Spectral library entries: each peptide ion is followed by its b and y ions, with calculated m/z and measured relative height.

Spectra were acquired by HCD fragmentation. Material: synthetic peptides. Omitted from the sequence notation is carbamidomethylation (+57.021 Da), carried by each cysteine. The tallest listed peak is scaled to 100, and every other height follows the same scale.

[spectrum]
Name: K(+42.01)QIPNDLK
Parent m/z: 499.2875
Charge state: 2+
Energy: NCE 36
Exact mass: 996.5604
#mz,abundance,Annotation
147.11,33,y1+
260.20,37,y2+
299.17,91,b2+
375.22,15,y3+
489.27,10,y4+
586.32,100,y5+
699.40,37,y6+
738.38,2,b6+
827.46,4,y7+

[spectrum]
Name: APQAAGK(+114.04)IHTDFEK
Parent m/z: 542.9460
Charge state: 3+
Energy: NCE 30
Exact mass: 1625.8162
#mz,abundance,Annotation
147.11,37,y1+
169.10,20,b2+
276.16,4,y2+
297.16,14,b3+
368.19,14,b4+
388.68,8,y6++
423.22,18,y3+
445.22,4,y7++
538.25,8,y4+
566.29,8,y8++
594.80,31,y9++
630.32,45,y10++
639.30,18,y5+
665.84,100,y11++
729.87,31,y12++
776.36,24,y6+
778.40,8,y13++
889.44,12,y7+
1188.60,6,y9+

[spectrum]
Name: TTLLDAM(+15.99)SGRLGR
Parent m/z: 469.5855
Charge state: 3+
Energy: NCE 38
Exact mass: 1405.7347
#mz,abundance,Annotation
175.12,36,y1+
203.10,86,b2+
232.14,9,y2+
279.68,41,y5++
323.19,32,y6++
345.22,32,y3+
432.23,100,y8++
489.74,95,y9++
546.28,100,y10++
558.35,9,y5+
602.83,55,y11++
645.38,9,y6+
653.35,9,y12++

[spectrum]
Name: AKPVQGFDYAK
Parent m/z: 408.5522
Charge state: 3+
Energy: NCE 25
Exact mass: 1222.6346
#mz,abundance,Annotation
147.11,22,y1+
200.14,23,b2+
218.15,17,y2+
262.66,6,b5++
291.17,2,b6++
297.19,2,b3+
322.16,9,y5++
350.67,2,y6++
381.21,26,y3+
396.26,11,b4+
414.70,2,y7++
496.24,52,y4+
512.76,18,y9++
539.27,2,b10++
576.81,12,y10++
581.34,5,b6+
643.31,16,y5+
700.33,100,y6+
828.39,8,y7+
927.46,3,y8+
1024.51,1,y9+

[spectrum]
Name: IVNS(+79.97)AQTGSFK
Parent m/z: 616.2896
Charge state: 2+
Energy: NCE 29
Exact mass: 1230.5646
#mz,abundance,Annotation
147.11,46,y1+
213.16,100,b2+
294.18,18,y2+
327.20,15,b3+
438.23,64,y4+
510.21,26,y9++
539.28,55,y5+
559.75,28,y10++
667.34,43,y6+
738.38,35,y7+
905.38,32,y8+
1019.42,87,y9+
1118.49,16,y10+

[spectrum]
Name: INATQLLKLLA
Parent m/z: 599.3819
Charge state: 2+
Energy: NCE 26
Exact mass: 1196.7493
#mz,abundance,Annotation
228.13,100,b2+
299.17,38,b3+
399.78,3,y7++
400.22,10,b4+
444.32,24,y4+
450.30,4,y8++
485.82,4,y9++
528.28,7,b5+
542.84,9,y10++
557.40,26,y5+
641.36,8,b6+
670.49,36,y6+
754.45,6,b7+
798.54,54,y7+
882.54,4,b8+
899.59,63,y8+
970.63,100,y9+
1084.67,26,y10+

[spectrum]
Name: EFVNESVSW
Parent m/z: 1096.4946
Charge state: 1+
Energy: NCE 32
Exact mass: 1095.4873
#mz,abundance,Annotation
277.12,100,b2+
292.13,71,y2+
376.19,57,b3+
490.23,48,b4+
619.27,59,b5+
706.30,34,b6+

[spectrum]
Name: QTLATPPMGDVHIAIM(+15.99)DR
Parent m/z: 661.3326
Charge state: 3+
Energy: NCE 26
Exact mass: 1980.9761
#mz,abundance,Annotation
175.12,3,y1+
230.11,7,b2+
343.20,3,b3+
414.23,1,b4+
436.23,3,y7++
485.76,6,y8++
515.28,3,b5+
621.30,6,y5+
685.83,9,y12++
734.36,100,y13++
784.88,18,y14++
820.40,6,y15++
876.94,10,y16++
927.47,4,y17++
970.51,1,y8+
1370.66,1,y12+